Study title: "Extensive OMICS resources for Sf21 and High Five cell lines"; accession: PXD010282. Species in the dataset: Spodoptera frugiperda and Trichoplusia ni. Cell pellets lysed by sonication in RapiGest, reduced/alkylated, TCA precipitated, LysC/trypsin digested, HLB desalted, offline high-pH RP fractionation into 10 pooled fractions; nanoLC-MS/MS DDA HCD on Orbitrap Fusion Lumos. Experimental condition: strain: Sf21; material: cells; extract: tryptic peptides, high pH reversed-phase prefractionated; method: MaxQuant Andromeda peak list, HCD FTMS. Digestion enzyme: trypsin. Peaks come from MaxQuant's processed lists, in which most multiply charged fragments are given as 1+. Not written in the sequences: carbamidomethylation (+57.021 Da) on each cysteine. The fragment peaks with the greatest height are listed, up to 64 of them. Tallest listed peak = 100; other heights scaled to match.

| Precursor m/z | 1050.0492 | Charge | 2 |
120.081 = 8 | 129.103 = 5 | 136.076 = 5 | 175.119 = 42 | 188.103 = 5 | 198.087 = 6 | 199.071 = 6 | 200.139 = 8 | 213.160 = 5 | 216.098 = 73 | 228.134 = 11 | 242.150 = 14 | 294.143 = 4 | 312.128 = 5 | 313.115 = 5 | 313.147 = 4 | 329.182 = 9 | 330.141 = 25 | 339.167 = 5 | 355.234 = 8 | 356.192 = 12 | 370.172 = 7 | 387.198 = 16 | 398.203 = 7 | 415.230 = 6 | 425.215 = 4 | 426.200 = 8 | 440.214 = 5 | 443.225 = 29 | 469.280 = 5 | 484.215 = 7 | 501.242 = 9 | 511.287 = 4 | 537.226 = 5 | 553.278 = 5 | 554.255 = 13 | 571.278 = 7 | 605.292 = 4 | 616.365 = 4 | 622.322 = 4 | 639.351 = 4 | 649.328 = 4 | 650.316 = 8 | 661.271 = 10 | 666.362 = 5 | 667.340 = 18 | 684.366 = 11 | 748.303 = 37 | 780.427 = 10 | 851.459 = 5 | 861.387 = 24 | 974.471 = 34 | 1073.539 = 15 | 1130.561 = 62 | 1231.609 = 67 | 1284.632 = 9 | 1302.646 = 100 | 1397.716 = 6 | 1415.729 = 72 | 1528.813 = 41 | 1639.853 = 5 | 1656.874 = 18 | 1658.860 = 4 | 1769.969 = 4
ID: NTNLQLLATGVLLSCNPDR
Conf.: firm
Modified residues: only the fixed ones
Theoretical neutral mass: 2098.0841 Da
Precursor error: -0.1 ppm
Intensity explained: 91%
Neutral mass: 2098.084 Da
Stretches of unproven order: N1-T2, P17-D18
What each peak is: y1 175.12 | y3 387.20 | y4 501.24 | y5 661.27 | y6 748.30 | y7 861.39 | y8 974.47 | y9 1073.54 | y10 1130.56 | y11 1231.61 | y12 1302.65 | y13 1415.73 | y14 1528.81 | y15 1656.87 | y16 1769.97 | b2 216.10 | b3 330.14 | b4 443.23 | b5 571.28 | b6 684.37 | y3-NH3 370.17 | y4-NH3 484.22 | y12-H2O 1284.63 | y13-H2O 1397.72 | y15-NH3 1639.85 | b2-H2O 198.09 | b2-NH3 199.07 | b3-H2O 312.13 | b3-NH3 313.12 | b4-H2O 425.22 | b4-NH3 426.20 | b5-H2O 553.28 | b5-NH3 554.26 | b6-H2O 666.36 | b6-NH3 667.34 | b7-NH3 780.43 | b8-NH3 851.46 | a2 188.10 | a4 415.23 | internal-NL-CO 200.14 | internal-VL 213.16 | internal-NL 228.13 | internal-LQ 242.15 | internal-TNL 329.18 | internal-LQL 355.23 | internal-NLQ 356.19 | internal-NLQL 469.28